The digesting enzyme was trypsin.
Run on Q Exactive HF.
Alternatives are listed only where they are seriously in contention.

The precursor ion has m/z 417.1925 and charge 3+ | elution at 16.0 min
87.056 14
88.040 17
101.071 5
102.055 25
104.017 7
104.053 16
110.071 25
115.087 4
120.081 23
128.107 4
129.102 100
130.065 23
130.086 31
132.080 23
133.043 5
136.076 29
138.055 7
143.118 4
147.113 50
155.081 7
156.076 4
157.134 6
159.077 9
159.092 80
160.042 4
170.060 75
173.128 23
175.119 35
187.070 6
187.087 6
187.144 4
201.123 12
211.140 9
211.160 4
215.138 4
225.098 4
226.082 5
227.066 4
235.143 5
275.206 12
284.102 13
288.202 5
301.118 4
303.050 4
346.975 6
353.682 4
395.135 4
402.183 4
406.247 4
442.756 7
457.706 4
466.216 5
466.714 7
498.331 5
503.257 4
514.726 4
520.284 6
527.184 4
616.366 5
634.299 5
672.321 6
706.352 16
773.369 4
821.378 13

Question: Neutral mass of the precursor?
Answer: First m/z − 1.00728, then × 3: 1248.556 Da.

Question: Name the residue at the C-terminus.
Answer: K = lysine.

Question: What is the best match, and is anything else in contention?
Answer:
1. WNQDGENMKK [firm, 99%]

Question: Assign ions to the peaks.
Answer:
m/z 87.056: imm N
m/z 88.040: imm D
m/z 101.071: imm Q
m/z 102.055: imm E
m/z 104.053: imm M
m/z 129.102: y1-H2O
m/z 130.086: y1-NH3
m/z 147.113: y1
m/z 159.092: imm W
m/z 275.206: y2
m/z 284.102: b2-NH3
m/z 353.682: y6^2+
m/z 406.247: y3
m/z 466.216: y8-H2O^2+
m/z 503.257: y4-NH3
m/z 520.284: y4
m/z 527.184: b4-NH3
m/z 706.352: y6
m/z 821.378: y7